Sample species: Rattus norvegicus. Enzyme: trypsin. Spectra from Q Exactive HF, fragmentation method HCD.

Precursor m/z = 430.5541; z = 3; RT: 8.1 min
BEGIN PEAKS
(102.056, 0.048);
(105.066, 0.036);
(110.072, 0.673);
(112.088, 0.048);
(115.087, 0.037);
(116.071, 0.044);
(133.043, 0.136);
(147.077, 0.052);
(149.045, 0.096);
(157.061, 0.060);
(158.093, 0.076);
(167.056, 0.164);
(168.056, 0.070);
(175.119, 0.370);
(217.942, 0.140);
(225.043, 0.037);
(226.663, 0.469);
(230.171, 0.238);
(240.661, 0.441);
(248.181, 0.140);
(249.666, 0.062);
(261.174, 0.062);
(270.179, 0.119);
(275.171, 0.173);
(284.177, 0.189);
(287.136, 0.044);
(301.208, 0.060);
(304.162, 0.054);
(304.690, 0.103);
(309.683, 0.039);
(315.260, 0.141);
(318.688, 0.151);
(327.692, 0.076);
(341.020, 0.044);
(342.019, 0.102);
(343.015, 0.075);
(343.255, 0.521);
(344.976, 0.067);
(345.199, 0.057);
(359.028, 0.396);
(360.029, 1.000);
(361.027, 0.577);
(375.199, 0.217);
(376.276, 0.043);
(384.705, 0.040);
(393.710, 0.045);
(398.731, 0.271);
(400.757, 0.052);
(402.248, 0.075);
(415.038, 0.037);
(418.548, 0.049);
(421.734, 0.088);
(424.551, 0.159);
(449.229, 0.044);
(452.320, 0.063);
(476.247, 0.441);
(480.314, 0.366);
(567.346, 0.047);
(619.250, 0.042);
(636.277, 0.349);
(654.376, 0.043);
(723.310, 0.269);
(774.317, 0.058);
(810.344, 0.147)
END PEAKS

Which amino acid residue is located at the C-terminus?
R, that is, arginine.

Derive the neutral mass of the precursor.
By the relation M = (m/z − 1.00728) × 3, M is 1288.640 Da.

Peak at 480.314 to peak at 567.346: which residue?
The gap is 87.032, which matches serine (S), residue mass 87.032.

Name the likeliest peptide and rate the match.
(+229.16)-IHSSC(+57.02)TAER (prob. 99%)

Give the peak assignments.
| m/z | ion |
|---|---|
| 102.056 | Imm-E |
| 110.072 | Imm-H |
| 112.088 | Imm-R-NH3 |
| 133.043 | Imm-C(cam) |
| 158.093 | y(1)-NH3 |
| 175.119 | y(1) |
| 230.171 | whole tag |
| 240.661 | b(2)++ |
| 275.171 | b(3)-H2O++ |
| 284.177 | b(3)++ |
| 287.136 | y(2)-NH3 |
| 304.162 | y(2) |
| 315.260 | a(1) |
| 318.688 | b(4)-H2O++ |
| 327.692 | b(4)++ |
| 343.255 | b(1) |
| 375.199 | y(3) |
| 424.551 | prec-H2O+++ |
| 449.229 | b(6)-H2O++ |
| 452.320 | a(2) |
| 476.247 | y(4) |
| 480.314 | b(2) |
| 567.346 | b(3) |
| 619.250 | y(5)-NH3 |
| 636.277 | y(5) |
| 654.376 | b(4) |
| 723.310 | y(6) |
| 810.344 | y(7) |

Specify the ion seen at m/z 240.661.
The ion b(2)++ accounts for m/z 240.661: the first 2 residues (IH), charge 2+.